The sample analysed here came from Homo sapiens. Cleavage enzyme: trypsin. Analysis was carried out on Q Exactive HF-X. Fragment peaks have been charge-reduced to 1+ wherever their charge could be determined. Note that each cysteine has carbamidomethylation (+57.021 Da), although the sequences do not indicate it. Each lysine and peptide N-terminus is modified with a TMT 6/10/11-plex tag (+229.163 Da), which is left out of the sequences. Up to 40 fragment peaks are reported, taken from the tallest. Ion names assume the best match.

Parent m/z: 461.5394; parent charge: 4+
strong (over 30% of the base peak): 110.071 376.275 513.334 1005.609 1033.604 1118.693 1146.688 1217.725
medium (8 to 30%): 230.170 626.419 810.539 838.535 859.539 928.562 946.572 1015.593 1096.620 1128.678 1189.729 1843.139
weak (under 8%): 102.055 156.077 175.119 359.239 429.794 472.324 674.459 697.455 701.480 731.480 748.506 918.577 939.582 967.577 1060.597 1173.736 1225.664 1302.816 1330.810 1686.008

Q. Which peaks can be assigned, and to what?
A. 110.07 (imm H), 230.17 (cleaved tag), 376.28 (y1), 513.33 (y2), 626.42 (y3), 674.46 (b2), 697.46 (y4), 731.48 (b3), 810.54 (y5), 859.54 (b4), 918.58 (a5), 928.56 (b5-H2O), 946.57 (b5), 967.58 (y7-NH3), 1005.61 (a6), 1015.59 (b6-H2O), 1033.60 (b6), 1118.69 (a7), 1128.68 (b7-H2O), 1146.69 (b7), 1189.73 (a8), 1217.73 (b8), 1302.82 (a9), 1330.81 (b9), 1843.14 (prec)

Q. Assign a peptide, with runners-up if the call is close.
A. SKGQSSLALHK
Probability correct: 99%

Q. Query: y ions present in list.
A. y1, y2, y3, y4 and y5.

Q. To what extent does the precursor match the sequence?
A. Expected m/z 461.5397; deviation -0.6 ppm.